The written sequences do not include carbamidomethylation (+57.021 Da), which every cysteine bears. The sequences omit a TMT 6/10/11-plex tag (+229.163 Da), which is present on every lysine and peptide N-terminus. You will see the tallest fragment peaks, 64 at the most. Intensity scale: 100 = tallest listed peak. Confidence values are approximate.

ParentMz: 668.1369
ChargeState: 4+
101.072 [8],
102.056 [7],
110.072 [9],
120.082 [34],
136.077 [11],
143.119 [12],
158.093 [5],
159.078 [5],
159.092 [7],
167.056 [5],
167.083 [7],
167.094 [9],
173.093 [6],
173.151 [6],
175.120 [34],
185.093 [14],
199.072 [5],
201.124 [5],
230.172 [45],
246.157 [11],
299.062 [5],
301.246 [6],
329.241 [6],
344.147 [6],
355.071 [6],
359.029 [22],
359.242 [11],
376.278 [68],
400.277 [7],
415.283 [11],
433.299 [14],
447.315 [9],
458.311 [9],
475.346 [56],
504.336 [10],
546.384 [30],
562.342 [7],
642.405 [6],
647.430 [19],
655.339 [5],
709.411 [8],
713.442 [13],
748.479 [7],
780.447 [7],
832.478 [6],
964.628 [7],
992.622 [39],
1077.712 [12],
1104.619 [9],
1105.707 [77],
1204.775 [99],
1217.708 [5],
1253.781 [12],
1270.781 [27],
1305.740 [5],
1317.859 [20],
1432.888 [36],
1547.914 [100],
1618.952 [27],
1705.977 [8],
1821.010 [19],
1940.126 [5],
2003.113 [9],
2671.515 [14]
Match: KIEYIVLDDASDTTTAVK (high, 99%)
Modified residues: only the fixed ones
Formula: C111[13C]12H204N23[15N]3O38
Backbone bonds with an ion: 15 of 17
Source protein: ABC transporter substrate-binding protein (H16_A3655, Q0K5K9)
Position in protein: 59-76
Fragment ions: y1 = 376.278, y2 = 475.346, y3 = 546.384, y4 = 647.430, y5 = 748.479, b3(2+) = 415.283, b4 = 992.622, b5 = 1105.707, b6 = 1204.775, b7 = 1317.859, b8 = 1432.888, b9 = 1547.914, b10 = 1618.952, b11 = 1705.977, b12 = 1821.010, y9-H2O = 1104.619, a4 = 964.628, a5 = 1077.712, internal-AS = 159.078, internal-TA = 173.093, internal-LDD = 344.147, imm. E = 102.056, imm. Y = 136.077, tag ion = 230.172

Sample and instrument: The sample material stems from Cupriavidus necator H16. Protease used: trypsin. For these measurements the instrument was Q Exactive. The software merged each recognised isotope cluster into one peak at charge 1.